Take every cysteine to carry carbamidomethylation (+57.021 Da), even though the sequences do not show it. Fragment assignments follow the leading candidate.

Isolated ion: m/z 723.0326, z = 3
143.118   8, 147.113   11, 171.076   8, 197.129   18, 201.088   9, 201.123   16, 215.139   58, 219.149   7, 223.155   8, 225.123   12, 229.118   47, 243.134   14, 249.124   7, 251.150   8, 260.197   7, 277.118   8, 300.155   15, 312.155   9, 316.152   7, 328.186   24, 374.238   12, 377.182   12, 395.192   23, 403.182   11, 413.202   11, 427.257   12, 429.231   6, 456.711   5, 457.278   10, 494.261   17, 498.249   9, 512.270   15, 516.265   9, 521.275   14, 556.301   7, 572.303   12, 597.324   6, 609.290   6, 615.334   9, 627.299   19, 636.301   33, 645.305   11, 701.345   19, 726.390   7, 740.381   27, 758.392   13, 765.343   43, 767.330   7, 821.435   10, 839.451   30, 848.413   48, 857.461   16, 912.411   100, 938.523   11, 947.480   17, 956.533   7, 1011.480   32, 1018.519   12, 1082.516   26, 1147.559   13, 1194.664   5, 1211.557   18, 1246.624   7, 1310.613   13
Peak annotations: y7 912.411; a2 215.139; y7-CH4SO 848.413; internal DL 229.118; y6 765.343; y5 636.301; y8 1011.480; b8-H2O 839.451; b7-H2O 740.381; y9 1082.516; internal VDL 328.186; b6-H2O 627.299; y6-CH4SO 701.345; y10 1211.557; y8-CH4SO 947.480; internal LS 201.123; b8 857.461; b5-H2O 512.270; internal VEA 300.155; b2 243.134; y4 521.275; y10-CH4SO 1147.559; b7 758.392; b2-H2O 225.123; y9-CH4SO 1018.519; y3 374.238; internal VDLV 427.257; y5-CH4SO 572.303; b6 645.305; y1 147.113; b9-H2O 938.523; internal STVD 403.182; b4-H2O 413.202; y4-CH4SO 457.278; b3-H2O 312.155; internal EA 201.088; internal FE 277.118; y2 260.197; y11-CH4SO 1246.624; internal FE-CO 249.124; internal TVD 316.152; b9 956.533; internal TVDL 429.231; y7++ 456.711
Candidate peptides:
#1 ELSTVDLVVEAVFEDM(ox)NLK, probability 0.99
Mass error: -0.3 ppm
Share of listed intensity explained: 81%
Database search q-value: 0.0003
Taxon: Rattus norvegicus
Measured neutral mass: 2166.076 Da
Order not shown by the fragments: E1-L2, S3-D6

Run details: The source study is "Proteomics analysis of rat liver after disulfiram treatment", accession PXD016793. Sampled organism(s): Rattus norvegicus. The sample: strain: Sprague-Dawley; material: liver; treatment: disulfiram; dose: 100 mg/kg body weight; medium: standard diet; time: 12 weeks. Proteins were cut into peptides with trypsin. The peptide ions were fragmented by HCD; the mass spectrometer was Q Exactive.